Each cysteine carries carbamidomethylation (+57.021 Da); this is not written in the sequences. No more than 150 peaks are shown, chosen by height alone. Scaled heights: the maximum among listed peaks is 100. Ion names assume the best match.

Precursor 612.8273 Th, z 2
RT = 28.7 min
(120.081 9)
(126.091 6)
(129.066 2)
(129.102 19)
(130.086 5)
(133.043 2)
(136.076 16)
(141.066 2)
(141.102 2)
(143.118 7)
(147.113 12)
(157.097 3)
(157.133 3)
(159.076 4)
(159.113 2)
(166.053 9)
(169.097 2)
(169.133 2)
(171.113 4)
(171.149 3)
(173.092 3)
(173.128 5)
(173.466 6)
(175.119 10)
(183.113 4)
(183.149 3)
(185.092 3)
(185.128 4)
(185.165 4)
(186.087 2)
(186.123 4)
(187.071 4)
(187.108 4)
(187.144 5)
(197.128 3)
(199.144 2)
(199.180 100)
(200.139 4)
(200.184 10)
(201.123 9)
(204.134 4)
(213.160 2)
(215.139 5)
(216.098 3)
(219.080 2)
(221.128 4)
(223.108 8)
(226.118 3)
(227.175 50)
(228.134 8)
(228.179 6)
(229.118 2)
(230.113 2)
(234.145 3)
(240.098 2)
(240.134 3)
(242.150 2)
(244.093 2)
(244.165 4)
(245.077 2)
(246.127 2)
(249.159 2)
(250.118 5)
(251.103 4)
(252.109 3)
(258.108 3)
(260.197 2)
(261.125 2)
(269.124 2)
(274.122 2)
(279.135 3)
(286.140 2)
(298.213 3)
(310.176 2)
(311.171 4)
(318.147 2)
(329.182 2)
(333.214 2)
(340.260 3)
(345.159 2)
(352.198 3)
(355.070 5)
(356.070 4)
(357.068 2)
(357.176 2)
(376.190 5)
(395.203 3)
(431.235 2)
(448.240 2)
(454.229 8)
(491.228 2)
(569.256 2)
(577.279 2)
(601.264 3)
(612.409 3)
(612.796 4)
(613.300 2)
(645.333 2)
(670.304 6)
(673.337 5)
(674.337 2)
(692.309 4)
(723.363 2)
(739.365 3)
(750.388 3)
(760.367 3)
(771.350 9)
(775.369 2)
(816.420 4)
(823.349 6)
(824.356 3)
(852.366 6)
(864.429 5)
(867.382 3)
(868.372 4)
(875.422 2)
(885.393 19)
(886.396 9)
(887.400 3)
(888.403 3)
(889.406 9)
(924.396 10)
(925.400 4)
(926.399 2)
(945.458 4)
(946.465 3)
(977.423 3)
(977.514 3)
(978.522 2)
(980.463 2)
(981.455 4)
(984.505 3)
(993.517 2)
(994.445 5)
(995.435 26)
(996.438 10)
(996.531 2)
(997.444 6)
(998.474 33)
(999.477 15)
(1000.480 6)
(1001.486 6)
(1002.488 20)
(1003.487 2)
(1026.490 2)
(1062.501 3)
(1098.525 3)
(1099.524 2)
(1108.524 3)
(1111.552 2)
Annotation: y1+ +K 147.113 | y2+ +Y 310.176 | y4+ +GS 454.229 | y5+ +D 569.256 | y6+ +T 670.304 | y7+ +T 771.350 | y8+ +N 885.393 | y9+ +I 998.474 | y10+ +I 1111.552 | b2+ +LI 227.175 | b3+ +I 340.260 | y1-H2O+ 129.102 | y1-NH3+ 130.086 | y8-H2O+ 867.382 | y8-NH3+ 868.372 | y9-H2O+ 980.463 | y9-NH3+ 981.455 | y9-NH3++ 491.228 | a2+ 199.180 | int IN-CO 200.139 | int NT 216.098 | int SY-CO 223.108 | int IN 228.134 | int SY 251.103 | int INT-H2O 311.171 | int INT 329.182 | immonium Y 136.076 | a2+ iso1 200.184 | b2+ iso1 228.179 | y8+ iso1 886.396 | y8+ iso2 887.400 | y8+ iso3 888.403 | y9+ iso1 999.477 | y9+ iso2 1000.480 | y9+ iso3 1001.486
Peptide call: LIINTTDGSYK (0.99)
PTMs: none; Chemical formula: C54H89N13O19; Precursor mass error: +0.2 ppm; Explained intensity: 47%; Bond coverage: 9 of 10; Neutral mass: 1223.640 Da

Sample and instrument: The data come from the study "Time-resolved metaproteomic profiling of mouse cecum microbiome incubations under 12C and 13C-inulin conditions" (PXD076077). Mouse cecal microbial communities were incubated anaerobically in diluted medium with inulin, either unlabeled or uniformly 13C-labeled, to trace substrate assimilation into proteins by proteomic stable isotope probing. Samples were taken over a 24-hour time course (0–24 h) with biological replicates and analysed by label-free metaproteomics. The digest was prepared with trypsin. The spectra come from Orbitrap Fusion, and fragmentation was by HCD.